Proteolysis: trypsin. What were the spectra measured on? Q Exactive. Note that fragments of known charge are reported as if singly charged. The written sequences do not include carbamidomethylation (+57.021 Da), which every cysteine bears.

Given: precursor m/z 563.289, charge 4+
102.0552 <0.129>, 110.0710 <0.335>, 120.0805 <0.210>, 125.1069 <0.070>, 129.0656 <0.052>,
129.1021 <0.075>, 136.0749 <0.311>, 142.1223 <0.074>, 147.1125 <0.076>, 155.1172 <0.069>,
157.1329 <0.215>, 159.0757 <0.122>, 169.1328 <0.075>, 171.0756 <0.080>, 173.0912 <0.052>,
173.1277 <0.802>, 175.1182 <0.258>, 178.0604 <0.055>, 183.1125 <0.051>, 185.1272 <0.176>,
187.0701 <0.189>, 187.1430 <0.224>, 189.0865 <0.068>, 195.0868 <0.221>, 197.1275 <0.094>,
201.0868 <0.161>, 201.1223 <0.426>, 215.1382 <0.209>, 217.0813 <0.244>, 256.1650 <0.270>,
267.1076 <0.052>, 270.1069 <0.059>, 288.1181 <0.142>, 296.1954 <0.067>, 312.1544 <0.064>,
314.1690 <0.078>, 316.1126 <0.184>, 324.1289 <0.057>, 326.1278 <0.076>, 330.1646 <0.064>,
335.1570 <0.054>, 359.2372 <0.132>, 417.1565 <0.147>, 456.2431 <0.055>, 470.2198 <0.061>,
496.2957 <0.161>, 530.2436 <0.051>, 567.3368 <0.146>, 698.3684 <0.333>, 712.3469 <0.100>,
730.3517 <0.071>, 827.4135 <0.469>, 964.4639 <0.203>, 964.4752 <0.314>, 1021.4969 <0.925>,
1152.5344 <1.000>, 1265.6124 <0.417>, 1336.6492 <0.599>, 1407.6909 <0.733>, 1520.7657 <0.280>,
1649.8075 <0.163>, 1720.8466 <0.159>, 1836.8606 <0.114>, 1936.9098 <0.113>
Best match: LSLTDAEIAAIMGHEMAHALR, probability 99%
PTMs: none
Molecular formula: C96H160N28O30S2
Monoisotopic mass: 2249.1297 Da
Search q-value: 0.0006
Order not shown by the fragments: L1-S2, T4-D5, A19-L20
Annotation:
- y_1, 175.1182
- y_3, 359.2372
- y_4, 496.2957
- y_5, 567.3368
- y_6, 698.3684
- y_7, 827.4135
- y_8, 964.4752
- y_9, 1021.4969
- y_10, 1152.5344
- y_11, 1265.6124
- y_12, 1336.6492
- y_13, 1407.6909
- y_14, 1520.7657
- y_15, 1649.8075
- y_16, 1720.8466
- y_18, 1936.9098
- b_2, 201.1223
- b_7, 730.3517
- b_2-18, 183.1125
- b_3-18, 296.1954
- b_7-18, 712.3469
- a_2, 173.1277
- internal-IA-28, 157.1329
- internal-DA-28, 159.0757
- internal-AE-28, 173.0912
- internal-IA, 185.1272
- internal-DA, 187.0701
- internal-LT-28, 187.1430
- internal-TD-28, 189.0865
- internal-GH, 195.0868
- internal-LT-18, 197.1275
- internal-AE, 201.0868
- internal-LT, 215.1382
- internal-TD, 217.0813
- internal-IAA, 256.1650
- internal-HE, 267.1076
- internal-TDA-18, 270.1069
- internal-TDA, 288.1181
- internal-LTD-18, 312.1544
- internal-AEI, 314.1690
- internal-DAE, 316.1126
- internal-GHE, 324.1289
- internal-MGH, 326.1278
- internal-LTD, 330.1646
- internal-TDAE, 417.1565
- imm E, 102.0552
- imm H, 110.0710